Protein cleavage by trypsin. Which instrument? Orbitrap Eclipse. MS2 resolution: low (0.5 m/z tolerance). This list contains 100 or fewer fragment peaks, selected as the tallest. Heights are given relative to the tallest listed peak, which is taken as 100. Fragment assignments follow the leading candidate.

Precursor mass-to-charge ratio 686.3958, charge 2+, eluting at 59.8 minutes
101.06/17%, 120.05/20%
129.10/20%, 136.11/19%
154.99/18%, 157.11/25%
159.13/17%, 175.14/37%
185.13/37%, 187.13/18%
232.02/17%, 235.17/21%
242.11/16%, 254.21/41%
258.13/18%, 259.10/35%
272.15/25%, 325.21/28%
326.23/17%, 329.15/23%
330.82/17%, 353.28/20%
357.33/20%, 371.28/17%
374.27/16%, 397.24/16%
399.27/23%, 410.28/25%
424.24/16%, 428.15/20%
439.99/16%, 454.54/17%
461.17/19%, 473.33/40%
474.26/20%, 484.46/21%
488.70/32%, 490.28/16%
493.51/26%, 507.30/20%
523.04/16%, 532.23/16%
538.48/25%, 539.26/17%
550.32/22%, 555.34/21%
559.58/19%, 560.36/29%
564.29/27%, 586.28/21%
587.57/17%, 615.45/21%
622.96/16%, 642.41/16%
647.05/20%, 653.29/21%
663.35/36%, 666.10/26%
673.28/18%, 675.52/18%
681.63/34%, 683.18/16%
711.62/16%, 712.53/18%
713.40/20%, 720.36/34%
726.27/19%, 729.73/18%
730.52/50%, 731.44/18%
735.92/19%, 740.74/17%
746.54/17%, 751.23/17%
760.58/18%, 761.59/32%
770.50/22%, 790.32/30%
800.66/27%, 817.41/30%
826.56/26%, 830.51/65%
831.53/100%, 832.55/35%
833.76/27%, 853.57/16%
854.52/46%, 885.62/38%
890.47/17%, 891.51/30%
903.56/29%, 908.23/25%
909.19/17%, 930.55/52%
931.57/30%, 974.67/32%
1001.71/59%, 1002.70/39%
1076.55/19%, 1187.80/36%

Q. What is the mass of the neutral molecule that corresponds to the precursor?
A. First m/z − 1.00728, then × 2: 1370.777 Da.

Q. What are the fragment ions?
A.
374.27	y3
560.36	y5
673.28	y6
730.52	y7
831.53	y8
930.55	y9
1001.71	y10
1187.80	y12
185.13	b2
272.15	b3
371.28	b4
642.41	b7
129.10	y1-H2O
254.21	b3-H2O
353.28	b4-H2O
424.24	b5-H2O
157.11	a2
731.44	y7+i
832.55	y8+i
931.57	y9+i
1002.70	y10+i

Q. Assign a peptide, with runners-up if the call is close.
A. ALSVAVTGLGEQVK
Probability correct: 0.99

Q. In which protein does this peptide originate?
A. Uncharacterized protein (TGME49_232150, S8EZT1), residues 98 to 111.